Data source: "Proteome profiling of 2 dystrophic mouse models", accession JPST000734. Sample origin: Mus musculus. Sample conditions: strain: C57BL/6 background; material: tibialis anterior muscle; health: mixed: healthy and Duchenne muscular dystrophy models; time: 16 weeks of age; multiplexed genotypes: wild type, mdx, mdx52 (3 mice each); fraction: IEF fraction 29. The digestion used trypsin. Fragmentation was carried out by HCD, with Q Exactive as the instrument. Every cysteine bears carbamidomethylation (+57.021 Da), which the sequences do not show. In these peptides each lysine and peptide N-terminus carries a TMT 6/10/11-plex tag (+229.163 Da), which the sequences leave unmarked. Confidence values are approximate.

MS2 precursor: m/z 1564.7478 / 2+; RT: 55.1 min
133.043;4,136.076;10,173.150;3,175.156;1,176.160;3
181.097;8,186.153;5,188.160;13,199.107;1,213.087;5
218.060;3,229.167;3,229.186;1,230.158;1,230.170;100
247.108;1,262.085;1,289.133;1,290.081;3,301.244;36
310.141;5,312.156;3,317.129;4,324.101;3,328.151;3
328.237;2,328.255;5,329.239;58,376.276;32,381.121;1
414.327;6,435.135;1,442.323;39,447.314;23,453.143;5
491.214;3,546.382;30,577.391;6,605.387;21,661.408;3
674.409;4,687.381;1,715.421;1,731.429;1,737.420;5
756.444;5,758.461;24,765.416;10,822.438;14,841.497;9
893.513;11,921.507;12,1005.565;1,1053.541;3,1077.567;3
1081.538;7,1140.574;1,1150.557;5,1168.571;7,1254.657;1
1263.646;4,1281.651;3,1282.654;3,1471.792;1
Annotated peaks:
230.170: cleaved tag
329.239: b1
442.323: b2
301.244: a1
376.276: y1
546.382: y3
758.461: y5
447.314: y2
605.387: b3
822.438: b5
921.507: b6
893.513: a6
136.076: imm. Y
765.416: b4
841.497: y6-CH4SO
181.097: int(PT-H2O)
1081.538: b7
1168.571: b8
414.327: a2
577.391: a3
737.420: a4
453.143: int(EYC)
213.087: int(PD)
310.141: int(PTE-H2O)
1150.557: b8-H2O
317.129: int(CGV)
1263.646: b9-H2O
133.043: imm. C(cam)
290.081: int(CE)
1282.654: b9 isotope
328.151: int(PTE)
1281.651: b9
218.060: int(CG)
1053.541: a7
491.214: int(PTEY)
661.408: y4
324.101: int(YC)
312.156: int(PDV)
1140.574: a8
199.107: int(PT)
435.135: int(EYC-H2O)
262.085: int(CE-CO)
381.121: int(YCG)
Interpretation: VLYCGVCSLPTEYCEYM(ox)PDVAK [0.99]
Calculated monoisotopic mass: 3127.4780 Da; Precursor error: +1.0 ppm; Intensity explained: 90%; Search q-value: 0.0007; Organism: Mus musculus